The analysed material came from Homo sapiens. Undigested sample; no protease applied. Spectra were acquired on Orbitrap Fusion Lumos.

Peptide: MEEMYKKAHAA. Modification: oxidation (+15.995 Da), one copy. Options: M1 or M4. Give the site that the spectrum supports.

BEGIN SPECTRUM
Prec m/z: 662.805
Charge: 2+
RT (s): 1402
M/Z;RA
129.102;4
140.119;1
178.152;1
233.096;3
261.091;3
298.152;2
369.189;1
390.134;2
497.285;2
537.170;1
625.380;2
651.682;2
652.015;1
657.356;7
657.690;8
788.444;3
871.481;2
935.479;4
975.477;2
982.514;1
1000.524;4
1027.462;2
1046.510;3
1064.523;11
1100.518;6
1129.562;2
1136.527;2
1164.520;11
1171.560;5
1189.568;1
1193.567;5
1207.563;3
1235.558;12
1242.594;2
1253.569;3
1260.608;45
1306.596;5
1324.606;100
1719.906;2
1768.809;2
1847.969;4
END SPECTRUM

On the basis of y8 at 935.479, y9 at 1064.523 and y10 at 1193.567, the site that fits is M4, not M1. The site of modification is M4; the peptide is MEEM[Oxidation]YKKAHAA.

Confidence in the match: almost certain, 99%
Fragment annotation: 233.096 -> a2, 261.091 -> b2, 298.152 -> y3, 369.189 -> y4, 390.134 -> b3, 497.285 -> y5, 537.170 -> b4, 625.380 -> y6, 788.444 -> y7, 871.481 -> y8-CH4SO, 935.479 -> y8, 1000.524 -> y9-CH4SO, 1027.462 -> b8, 1046.510 -> y9-H2O, 1064.523 -> y9, 1100.518 -> b9-CH4SO, 1129.562 -> y10-CH4SO, 1136.527 -> a9, 1164.520 -> b9, 1171.560 -> b10-CH4SO, 1193.567 -> y10, 1207.563 -> a10, 1235.558 -> b10, 1324.606 -> prec